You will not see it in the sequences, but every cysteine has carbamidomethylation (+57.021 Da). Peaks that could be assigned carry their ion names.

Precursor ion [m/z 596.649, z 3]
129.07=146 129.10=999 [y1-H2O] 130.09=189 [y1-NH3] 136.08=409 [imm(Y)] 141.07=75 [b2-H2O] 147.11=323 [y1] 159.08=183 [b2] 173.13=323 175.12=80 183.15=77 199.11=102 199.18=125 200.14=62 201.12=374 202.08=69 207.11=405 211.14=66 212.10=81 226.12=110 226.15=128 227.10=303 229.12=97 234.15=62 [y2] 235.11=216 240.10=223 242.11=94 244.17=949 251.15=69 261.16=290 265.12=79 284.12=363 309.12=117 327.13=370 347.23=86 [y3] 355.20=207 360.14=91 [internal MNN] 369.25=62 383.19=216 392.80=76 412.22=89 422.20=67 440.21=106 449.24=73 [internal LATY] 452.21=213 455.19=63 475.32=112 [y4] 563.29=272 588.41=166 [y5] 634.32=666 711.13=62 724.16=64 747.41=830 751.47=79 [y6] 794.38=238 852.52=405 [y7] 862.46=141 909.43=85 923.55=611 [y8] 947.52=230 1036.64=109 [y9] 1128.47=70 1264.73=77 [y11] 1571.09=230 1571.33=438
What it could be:
- GTSFMNNLATYIKLSK (secure)
Mods: none
Calculated mass: 1786.9288 Da
Share of listed intensity explained: 29%
Bond coverage: 11 of 15
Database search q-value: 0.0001

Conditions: In terms of species, the sample is from Schistosoma mansoni. Sample conditions: material: esophageal fragment; time: adult, 45 days after mouse infection. The digesting enzyme was trypsin.